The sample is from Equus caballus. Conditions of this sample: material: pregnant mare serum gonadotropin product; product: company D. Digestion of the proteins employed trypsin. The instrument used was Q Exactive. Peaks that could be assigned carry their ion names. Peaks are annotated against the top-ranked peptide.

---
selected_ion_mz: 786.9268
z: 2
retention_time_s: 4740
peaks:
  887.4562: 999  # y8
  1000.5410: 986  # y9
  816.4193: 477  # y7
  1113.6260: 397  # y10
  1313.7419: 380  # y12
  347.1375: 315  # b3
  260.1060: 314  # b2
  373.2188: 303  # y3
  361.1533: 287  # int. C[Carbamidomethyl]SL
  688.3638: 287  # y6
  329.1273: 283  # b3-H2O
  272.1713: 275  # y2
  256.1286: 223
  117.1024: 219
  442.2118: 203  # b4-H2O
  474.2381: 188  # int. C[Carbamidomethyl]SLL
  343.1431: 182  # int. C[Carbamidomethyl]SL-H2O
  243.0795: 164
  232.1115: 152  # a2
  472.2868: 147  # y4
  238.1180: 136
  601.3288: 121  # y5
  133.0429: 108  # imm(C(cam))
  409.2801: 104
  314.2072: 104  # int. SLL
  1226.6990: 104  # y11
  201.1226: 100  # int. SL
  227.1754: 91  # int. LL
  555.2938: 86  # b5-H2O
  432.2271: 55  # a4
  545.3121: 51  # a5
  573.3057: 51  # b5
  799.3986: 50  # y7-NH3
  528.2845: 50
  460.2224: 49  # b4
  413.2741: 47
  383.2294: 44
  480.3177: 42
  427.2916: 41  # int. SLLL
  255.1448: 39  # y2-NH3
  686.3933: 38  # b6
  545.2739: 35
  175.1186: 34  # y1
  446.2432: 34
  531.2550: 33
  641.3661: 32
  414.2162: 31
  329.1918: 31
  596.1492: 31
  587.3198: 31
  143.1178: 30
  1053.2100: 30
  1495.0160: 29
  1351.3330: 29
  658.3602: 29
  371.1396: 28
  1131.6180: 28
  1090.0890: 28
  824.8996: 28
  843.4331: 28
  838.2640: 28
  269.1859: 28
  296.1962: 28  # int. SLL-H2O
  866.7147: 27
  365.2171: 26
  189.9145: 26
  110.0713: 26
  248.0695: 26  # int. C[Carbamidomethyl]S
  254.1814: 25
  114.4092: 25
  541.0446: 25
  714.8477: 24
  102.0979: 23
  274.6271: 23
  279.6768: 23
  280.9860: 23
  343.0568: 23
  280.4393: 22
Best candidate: VC[Carbamidomethyl]SLLLAQSEVTPR
Conf.: 0.99
Modifications: carbamidomethylation on C2
Precursor error: +3.1 ppm
Intensity explained: 79%
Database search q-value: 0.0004
Source protein: CD34 molecule (CD34, F6S1S0)
Organism: Equus caballus
Precursor neutral mass: 1571.839 Da